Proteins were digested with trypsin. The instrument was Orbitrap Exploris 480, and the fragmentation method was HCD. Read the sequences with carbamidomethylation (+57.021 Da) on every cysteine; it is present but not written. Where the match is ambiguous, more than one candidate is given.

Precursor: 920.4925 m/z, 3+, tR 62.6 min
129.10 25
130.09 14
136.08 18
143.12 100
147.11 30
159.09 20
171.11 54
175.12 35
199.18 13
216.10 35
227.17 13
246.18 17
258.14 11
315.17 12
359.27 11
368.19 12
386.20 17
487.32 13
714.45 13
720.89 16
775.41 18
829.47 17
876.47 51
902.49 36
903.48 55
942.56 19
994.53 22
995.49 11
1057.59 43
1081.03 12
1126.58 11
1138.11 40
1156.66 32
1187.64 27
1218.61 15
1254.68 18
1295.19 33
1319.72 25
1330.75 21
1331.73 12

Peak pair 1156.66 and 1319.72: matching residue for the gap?
Difference 163.06, in line with tyrosine (Y) (residue mass 163.06).

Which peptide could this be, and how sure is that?
AVSQVAELRGDKWYVDLDNIQIVK (firm)

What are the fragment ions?
129.10 = y1-H2O; 130.09 = y1-NH3; 136.08 = imm. Y; 143.12 = a2; 147.11 = y1; 159.09 = imm. W; 171.11 = b2; 216.10 = int(SQ); 246.18 = y2; 258.14 = b3; 315.17 = int(VSQ); 359.27 = y3; 368.19 = b4-H2O; 386.20 = b4; 487.32 = y4; 714.45 = y6; 720.89 = b13(2+); 829.47 = y7; 903.48 = y15(2+); 942.56 = y8; 994.53 = b10-NH3; 1057.59 = y9; 1126.58 = b11; 1138.11 = y19(2+); 1156.66 = y10; 1187.64 = y20(2+); 1254.68 = b12; 1295.19 = y22(2+); 1319.72 = y11

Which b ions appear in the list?
b2, b3, b4, b11, b12 and b13.

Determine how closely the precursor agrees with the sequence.
Error in ppm: -3.5 (calculated m/z 920.4957).

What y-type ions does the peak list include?
y1, y2, y3, y4, y6, y7, y8, y9, y10, y11, y15, y19, y20 and y22.